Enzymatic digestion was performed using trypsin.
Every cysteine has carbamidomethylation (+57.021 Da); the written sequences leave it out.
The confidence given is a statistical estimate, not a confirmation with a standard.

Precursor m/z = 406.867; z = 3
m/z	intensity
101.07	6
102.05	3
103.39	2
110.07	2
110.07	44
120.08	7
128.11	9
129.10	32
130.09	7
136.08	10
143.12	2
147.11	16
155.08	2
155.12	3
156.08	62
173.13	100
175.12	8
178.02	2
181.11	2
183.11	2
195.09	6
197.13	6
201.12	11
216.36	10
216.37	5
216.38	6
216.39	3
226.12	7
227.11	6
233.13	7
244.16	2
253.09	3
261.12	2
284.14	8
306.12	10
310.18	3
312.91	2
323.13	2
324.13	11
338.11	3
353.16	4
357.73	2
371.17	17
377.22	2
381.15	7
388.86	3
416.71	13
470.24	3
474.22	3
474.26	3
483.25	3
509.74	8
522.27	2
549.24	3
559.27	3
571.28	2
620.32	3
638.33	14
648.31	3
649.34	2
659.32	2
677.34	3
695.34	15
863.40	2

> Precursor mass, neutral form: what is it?
The expression (m/z − 1.00728) × 3 evaluates to 1217.579 Da.

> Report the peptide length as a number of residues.
The peptide is 13 residues long.

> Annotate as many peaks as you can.
- 156.08: y1
- 227.11: y2
- 284.14: y3
- 371.17: y4
- 470.24: y5
- 638.33: y7
- 695.34: y8
- 416.71: y9++
- 474.22: y10++
- 509.74: y11++
- 559.27: y12++
- 201.12: b2
- 353.16: y4-H2O
- 620.32: y7-H2O
- 677.34: y8-H2O
- 183.11: b2-H2O
- 173.13: a2
- 244.16: a3
- 155.08: int(GP)
- 195.09: int(HG)
- 226.12: int(GPA)
- 253.09: int(DH)
- 324.13: int(ADH)
- 381.15: int(ADHG)
- 483.25: int(PAVSGA)
- 110.07: immonium H

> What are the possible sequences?
TVADHGPAVSGAH - 99%

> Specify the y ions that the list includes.
y1, y2, y3, y4, y5, y7, y8, y9, y10, y11 and y12.